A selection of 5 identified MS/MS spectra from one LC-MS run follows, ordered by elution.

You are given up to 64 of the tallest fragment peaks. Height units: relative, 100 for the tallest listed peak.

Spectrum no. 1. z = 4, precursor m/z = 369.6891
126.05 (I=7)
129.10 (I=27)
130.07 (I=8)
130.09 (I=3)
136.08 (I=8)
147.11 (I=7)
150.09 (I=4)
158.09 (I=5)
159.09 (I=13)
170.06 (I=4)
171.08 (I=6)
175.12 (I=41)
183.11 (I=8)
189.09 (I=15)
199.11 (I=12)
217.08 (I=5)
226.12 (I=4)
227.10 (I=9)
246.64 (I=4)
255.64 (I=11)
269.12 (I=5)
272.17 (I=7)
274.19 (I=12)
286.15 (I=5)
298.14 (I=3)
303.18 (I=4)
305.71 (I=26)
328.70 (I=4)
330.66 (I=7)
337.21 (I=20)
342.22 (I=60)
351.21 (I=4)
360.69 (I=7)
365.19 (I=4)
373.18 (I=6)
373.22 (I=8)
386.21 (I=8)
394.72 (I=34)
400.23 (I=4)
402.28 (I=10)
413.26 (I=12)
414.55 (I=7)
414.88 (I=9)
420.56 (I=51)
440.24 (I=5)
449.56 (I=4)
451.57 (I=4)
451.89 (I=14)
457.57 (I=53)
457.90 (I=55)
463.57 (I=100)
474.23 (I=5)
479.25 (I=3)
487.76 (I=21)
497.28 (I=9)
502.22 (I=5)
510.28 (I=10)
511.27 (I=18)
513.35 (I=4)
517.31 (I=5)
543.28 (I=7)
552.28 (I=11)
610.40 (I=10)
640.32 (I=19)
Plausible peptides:
1. SEREWDRDKVR, probability 99%
Calculated mass: 1474.7277 Da
Mass error: -0.3 ppm
What each peak is: y1 +R (175.12), y2 +V (274.19), y3 +K (402.28), y4 +D (517.31), y5^2 +R (337.21), y6^2 +D (394.72), y7^2 +W (487.76), y8^2 +E (552.28), y9^3 +R (420.56), y10^3 +E (463.57), b2 +SE (217.08), b3 +R (373.18), b4 +E (502.22), y1-17 (158.09), y5-17^2 (328.70), y6-17^2 (386.21), y7-17^2 (479.25), y8-18^2 (543.28), a2 (189.09), a4 (474.23), precursor-18^4 (365.19), int. ER (286.15), int. RDK (400.23), imm W (159.09)

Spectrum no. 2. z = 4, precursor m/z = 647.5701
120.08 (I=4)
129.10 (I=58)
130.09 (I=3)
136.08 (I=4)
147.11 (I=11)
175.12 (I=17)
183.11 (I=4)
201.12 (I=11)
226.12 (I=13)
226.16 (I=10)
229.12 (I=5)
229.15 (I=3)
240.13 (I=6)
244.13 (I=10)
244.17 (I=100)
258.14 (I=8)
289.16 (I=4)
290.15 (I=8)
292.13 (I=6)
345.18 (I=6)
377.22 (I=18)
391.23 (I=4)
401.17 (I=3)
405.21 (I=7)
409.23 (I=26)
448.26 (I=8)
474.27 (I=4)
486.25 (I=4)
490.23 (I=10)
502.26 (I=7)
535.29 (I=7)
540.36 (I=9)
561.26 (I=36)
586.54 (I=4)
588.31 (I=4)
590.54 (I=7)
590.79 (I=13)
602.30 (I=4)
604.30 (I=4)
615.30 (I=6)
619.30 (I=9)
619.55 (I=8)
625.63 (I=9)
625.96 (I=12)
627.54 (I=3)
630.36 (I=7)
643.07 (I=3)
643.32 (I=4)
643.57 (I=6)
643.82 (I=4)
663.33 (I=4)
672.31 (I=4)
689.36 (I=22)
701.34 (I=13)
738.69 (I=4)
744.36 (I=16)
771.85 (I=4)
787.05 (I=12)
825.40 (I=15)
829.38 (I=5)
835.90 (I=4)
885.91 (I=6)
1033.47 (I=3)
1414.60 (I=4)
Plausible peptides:
1. LDKEN[Deamidated]ALDRAEQAEADKKAAEDR, probability 90%
2. LDKENALDRAEQ[Deamidated]AEADKKAAEDR, probability 5%
Localization is not certain.
Calculated mass: 2586.2522 Da
Mass error: -0.3 ppm
What each peak is for the first candidate: y1 +R (175.12), y2 +D (290.15), y4 +AE (490.23), y5 +A (561.26), y6 +K (689.36), y6^2 (345.18), y7^2 +K (409.23), y9^2 +AD (502.26), y11^2 +AE (602.30), y19^3 (701.34), y20^3 +E (744.36), y21^3 +K (787.05), y21^4 (590.54), y22^3 +D (825.40), y22^4 (619.30), b2 +LD (229.12), b4 +KE (486.25), b6 +N[Deamidated]A (672.31), b16^2 (885.91), y15-17^2 (835.90), a2 (201.12), precursor-18^4 (643.07), precursor-17^4 (643.32), y21^4+i (590.79), y22^4+i (619.55), precursor-17^4+i (643.57), precursor-17^4+2i (643.82)

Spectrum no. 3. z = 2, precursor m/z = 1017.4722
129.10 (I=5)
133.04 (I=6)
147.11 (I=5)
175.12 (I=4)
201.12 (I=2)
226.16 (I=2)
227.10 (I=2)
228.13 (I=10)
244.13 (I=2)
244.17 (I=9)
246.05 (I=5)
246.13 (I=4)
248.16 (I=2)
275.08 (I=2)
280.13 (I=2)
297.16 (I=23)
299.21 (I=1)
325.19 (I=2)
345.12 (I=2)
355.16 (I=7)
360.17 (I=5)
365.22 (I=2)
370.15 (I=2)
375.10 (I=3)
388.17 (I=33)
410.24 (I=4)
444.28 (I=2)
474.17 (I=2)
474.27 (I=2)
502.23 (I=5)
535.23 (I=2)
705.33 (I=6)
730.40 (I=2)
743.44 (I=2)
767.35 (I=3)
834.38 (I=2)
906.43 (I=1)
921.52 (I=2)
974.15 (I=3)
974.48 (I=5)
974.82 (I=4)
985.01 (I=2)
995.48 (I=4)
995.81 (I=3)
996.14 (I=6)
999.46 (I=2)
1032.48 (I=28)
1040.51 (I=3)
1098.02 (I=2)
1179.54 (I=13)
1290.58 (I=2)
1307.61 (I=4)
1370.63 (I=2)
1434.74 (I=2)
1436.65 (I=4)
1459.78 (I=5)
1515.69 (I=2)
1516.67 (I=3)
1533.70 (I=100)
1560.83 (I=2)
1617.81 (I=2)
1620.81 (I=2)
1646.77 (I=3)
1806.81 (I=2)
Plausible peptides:
1. INC[Carbamidomethyl]IPEQFPTEGIC[Carbamidomethyl]AQ[Deamidated]R, probability 99%
Calculated mass: 2032.9346 Da
Mass error: -2.4 ppm
What each peak is: y1 +R (175.12), y4 +C[Carbamidomethyl]AQ[Deamidated] (535.23), y6 +GI (705.33), y7 +E (834.38), y9 +PT (1032.48), y10 +F (1179.54), y11 +Q (1307.61), y12 +E (1436.65), y13 +P (1533.70), y13^2 (767.35), y14 +I (1646.77), y15 +C[Carbamidomethyl] (1806.81), b2 +IN (228.13), b3 +C[Carbamidomethyl] (388.17), y11-17 (1290.58), y13-18 (1515.69), y13-17 (1516.67), b3-18 (370.15), a3 (360.17), int. PE (227.10), int. NC[Carbamidomethyl] (275.08), int. PEQ (355.16), int. PEQF (502.23), imm C(cam) (133.04)

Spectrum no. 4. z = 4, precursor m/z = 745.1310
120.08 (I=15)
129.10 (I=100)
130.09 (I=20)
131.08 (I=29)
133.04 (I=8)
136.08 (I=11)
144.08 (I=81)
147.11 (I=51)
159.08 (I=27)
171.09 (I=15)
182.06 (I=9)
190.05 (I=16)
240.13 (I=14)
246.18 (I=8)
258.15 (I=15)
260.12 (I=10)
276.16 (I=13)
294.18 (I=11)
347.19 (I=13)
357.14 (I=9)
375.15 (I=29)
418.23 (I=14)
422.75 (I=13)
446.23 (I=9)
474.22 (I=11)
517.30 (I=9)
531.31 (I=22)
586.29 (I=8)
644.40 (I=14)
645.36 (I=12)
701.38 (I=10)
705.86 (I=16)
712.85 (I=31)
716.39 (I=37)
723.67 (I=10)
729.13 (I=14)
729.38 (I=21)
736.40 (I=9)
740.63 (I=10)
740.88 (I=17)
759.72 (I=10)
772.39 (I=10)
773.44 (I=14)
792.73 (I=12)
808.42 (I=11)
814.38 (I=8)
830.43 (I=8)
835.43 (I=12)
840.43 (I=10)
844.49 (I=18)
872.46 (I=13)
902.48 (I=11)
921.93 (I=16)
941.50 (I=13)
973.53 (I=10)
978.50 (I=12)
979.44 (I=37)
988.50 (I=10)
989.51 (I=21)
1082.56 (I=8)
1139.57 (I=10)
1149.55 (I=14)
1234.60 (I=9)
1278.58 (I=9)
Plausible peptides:
1. SATDVKVTADM[Oxidation]VKEALEEAEKAQVAAEK, probability 99%
Calculated mass: 2976.4961 Da
Mass error: -0.4 ppm
What each peak is: y1 +K (147.11), y2 +E (276.16), y3 +A (347.19), y4 +A (418.23), y5 +V (517.30), y6 +Q (645.36), y7 +A (716.39), y8 +K (844.49), y8^2 (422.75), y9 +E (973.53), y15^2 (808.42), y16^2 +K (872.46), y21^3 (759.72), y22^3 +V (792.73), y23^3 +K (835.43), b2 +SA (159.08), b3 +T (260.12), b4 +D (375.15), b5 +V (474.22), b7 +KV (701.38), b10 +TAD (988.50), b12 +M[Oxidation]V (1234.60), y1-18 (129.10), y1-17 (130.09), y2-18 (258.15), b4-18 (357.14), a2 (131.08), a5 (446.23), precursor-64^4 (729.13), precursor-18^4 (740.63), precursor-17^4 (740.88), precursor-64^4+i (729.38)

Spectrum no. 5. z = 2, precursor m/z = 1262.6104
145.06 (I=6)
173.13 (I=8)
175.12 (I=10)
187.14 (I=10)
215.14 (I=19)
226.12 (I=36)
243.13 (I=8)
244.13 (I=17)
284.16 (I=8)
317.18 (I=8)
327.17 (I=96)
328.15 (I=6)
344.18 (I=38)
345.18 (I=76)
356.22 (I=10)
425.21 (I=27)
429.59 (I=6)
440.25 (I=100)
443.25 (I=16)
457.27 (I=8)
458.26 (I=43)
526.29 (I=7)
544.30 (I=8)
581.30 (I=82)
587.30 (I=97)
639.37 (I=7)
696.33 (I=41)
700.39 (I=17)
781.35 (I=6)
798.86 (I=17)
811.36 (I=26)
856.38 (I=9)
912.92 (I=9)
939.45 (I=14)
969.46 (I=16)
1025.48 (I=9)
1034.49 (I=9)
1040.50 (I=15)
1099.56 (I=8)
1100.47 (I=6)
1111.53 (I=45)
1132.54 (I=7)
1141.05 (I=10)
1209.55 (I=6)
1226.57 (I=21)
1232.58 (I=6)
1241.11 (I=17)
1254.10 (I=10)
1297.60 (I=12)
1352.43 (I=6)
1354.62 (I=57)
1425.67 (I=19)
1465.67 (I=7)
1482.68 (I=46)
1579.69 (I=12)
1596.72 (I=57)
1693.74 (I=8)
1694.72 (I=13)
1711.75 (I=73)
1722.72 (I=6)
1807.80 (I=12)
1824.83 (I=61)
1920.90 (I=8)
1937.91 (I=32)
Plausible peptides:
1. [Carbamyl]-TVTLELLDNGAGADATKDDGVYSR, probability 99%
Calculated mass: 2523.2089 Da
Mass error: -1.0 ppm
What each peak is: y1 +R (175.12), y3 +YS (425.21), y5 +GV (581.30), y6 +D (696.33), y7 +D (811.36), y8 +K (939.45), y9 +T (1040.50), y10 +A (1111.53), y11 +D (1226.57), y12 +A (1297.60), y13 +G (1354.62), y14 +A (1425.67), y15 +G (1482.68), y16 +N (1596.72), y16^2 (798.86), y17 +D (1711.75), y17^2 (856.38), y18 +L (1824.83), y18^2 (912.92), y19 +L (1937.91), y19^2 (969.46), y22^2 +TLE (1141.05), b1 +[Carbamyl]-T (145.06), b2 +V (244.13), b3 +T (345.18), b4 +L (458.26), b5 +E (587.30), b6 +L (700.39), b10 (1099.56), y16-17 (1579.69), y17-18 (1693.74), y17-17 (1694.72), y18-17 (1807.80), y19-17 (1920.90), y20-17^2 (1025.48), y22-17^2 (1132.54), b2-18 (226.12), b3-18 (327.17), b4-18 (440.25), a3 (317.18), precursor-17^2 (1254.10), int. TL-28 (187.14), int. TL (215.14), int. LE (243.13), int. TLE (344.18), int. LEL (356.22), int. VTLE (443.25), int. TLEL (457.27)

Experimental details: The material is from Homo sapiens. The sample: clinical group: histologically normal; time: fetal; material: gut; extract: basic reversed-phase peptide fractionation; method: basic reversed-phase fractionation, LTQ Orbitrap Elite; fraction: 07. The digest was prepared with trypsin. The spectra were recorded with HCD fragmentation.